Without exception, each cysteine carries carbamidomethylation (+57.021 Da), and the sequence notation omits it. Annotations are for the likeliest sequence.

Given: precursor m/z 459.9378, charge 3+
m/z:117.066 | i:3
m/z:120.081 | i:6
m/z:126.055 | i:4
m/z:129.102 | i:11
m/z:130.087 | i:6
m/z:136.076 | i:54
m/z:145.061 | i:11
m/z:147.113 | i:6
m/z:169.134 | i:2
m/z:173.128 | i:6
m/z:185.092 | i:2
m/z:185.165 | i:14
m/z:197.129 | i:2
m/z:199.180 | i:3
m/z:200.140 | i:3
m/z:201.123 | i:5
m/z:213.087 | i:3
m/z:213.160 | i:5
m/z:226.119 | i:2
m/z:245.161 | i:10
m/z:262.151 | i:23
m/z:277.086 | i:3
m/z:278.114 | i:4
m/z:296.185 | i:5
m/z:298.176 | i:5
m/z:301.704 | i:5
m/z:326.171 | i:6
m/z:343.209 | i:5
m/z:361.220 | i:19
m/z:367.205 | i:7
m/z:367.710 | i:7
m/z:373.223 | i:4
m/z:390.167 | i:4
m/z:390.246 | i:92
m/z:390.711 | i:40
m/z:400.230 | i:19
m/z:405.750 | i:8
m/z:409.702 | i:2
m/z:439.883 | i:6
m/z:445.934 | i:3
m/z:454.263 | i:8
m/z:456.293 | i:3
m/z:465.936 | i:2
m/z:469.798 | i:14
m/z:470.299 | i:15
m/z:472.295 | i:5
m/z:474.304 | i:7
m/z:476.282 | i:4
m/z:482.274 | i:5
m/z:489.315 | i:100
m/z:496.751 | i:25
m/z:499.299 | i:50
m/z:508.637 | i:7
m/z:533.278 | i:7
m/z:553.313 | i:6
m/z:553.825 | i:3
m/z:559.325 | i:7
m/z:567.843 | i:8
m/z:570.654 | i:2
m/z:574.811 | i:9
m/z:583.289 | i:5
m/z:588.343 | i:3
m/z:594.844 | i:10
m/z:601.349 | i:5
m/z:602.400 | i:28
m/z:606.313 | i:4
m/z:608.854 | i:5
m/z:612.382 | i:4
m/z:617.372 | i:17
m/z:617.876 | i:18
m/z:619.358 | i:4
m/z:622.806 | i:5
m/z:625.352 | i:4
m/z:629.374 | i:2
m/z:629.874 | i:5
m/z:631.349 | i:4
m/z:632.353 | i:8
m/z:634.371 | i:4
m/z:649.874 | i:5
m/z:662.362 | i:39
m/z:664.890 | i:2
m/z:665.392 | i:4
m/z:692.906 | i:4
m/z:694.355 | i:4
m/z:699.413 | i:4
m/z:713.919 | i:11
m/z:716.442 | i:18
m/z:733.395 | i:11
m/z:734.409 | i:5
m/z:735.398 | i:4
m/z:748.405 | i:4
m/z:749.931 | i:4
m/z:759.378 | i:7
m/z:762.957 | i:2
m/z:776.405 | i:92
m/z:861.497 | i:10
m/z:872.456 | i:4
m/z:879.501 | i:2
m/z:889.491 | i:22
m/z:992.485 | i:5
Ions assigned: 117.07 (a1), 129.10 (y1-H2O), 130.09 (y1-NH3), 136.08 (imm Y), 145.06 (b1), 147.11 (y1), 185.17 (int. LV-CO), 213.16 (int. LV), 226.12 (b2-H2O), 245.16 (y4 2+), 278.11 (int. YN), 301.70 (y5 2+), 343.21 (int. VSR), 373.22 (y3-NH3), 390.25 (y3), 400.23 (b3), 454.26 (prec-NH3 3+), 456.29 (int. LVSR), 482.27 (b4-NH3), 489.32 (y4), 499.30 (b4), 559.33 (y9-NH3 2+), 567.84 (y9 2+), 602.40 (y5), 617.37 (y10 2+), 617.88 (y10 2+ isotope), 634.37 (a5), 662.36 (b5), 699.41 (y6-NH3), 716.44 (y6), 759.38 (b6-NH3), 776.41 (b6), 861.50 (y7-H2O), 872.46 (b7-NH3), 879.50 (y7), 889.49 (b7)
Rank 1: (carb)-TVRVYNLVSRK
Est. probability: 0.99
Modified residues: carbamylation on the N-terminus
Calculated monoisotopic mass: 1376.7888 Da
Error: +2.0 ppm
Bond coverage: 9 of 10
Protein's organism: Homo sapiens
Residues the ladder does not order: S9-R10

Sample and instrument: Sample: Homo sapiens. Sample conditions: strain: U2OS; treatment: untreated; time: 0 h; extract: His10-SUMO-2 conjugate purification (denaturing). The protein sample was treated with trypsin for digestion. Spectra were acquired by HCD fragmentation.